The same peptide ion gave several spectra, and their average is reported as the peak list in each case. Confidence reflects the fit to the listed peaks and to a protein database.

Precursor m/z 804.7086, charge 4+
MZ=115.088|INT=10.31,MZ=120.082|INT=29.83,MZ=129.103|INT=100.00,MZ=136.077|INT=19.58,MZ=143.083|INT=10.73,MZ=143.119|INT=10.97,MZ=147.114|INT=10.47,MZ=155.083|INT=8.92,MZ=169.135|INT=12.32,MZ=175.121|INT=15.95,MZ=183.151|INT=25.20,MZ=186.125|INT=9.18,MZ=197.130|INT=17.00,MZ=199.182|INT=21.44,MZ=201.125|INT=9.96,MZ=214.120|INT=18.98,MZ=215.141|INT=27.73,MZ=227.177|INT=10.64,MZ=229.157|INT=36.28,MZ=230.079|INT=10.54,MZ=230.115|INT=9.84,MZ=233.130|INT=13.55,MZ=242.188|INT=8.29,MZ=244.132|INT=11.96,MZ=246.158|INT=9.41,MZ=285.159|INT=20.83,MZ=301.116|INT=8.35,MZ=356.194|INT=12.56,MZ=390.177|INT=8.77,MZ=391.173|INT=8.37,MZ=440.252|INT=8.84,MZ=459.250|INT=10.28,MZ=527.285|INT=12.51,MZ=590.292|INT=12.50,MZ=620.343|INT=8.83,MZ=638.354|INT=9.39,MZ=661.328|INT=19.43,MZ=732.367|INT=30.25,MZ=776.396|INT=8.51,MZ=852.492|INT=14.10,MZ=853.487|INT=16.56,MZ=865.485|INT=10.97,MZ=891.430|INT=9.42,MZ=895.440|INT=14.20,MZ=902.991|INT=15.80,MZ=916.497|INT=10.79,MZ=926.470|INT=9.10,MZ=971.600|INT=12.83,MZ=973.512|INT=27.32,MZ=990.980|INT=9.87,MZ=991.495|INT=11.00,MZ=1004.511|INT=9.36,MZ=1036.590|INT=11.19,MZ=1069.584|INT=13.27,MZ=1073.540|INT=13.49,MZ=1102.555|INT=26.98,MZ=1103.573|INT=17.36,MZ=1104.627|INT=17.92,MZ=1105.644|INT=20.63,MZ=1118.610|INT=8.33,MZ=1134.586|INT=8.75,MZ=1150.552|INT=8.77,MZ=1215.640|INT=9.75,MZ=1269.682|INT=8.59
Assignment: LIKPLLGTLEYGLPHKNLIEGIAAAMHFR
ID confidence: highly likely, 90%
Theoretical neutral mass: 3214.8053 Da
Bonds covered: 13 of 28
From protein: Mannitol-1-phosphate 5-dehydrogenase (mtlD, P09424)
Position in protein: 307-335
Order not shown by the fragments: K3-L6, G7-E10, Y11-L13, P14-L18, I22-A23, H27-F28
Peak annotations: 175.121 [y1], 459.250 [y3], 590.292 [y4], 661.328 [y5], 732.367 [y6], 916.497 [y8], 973.512 [y9], 1102.555 [y10], 1215.640 [y11], 902.991 [y16^2+], 1069.584 [y19^2+], 1269.682 [y23^2+], 227.177 [b2], 169.135 [b3-H2O^2+], 199.182 [a2], 214.120 [int AAA], 120.082 [immonium F], 136.077 [immonium Y], 1103.573 [y10 isotope]

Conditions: Source species: Escherichia coli. Fragmentation technique: HCD.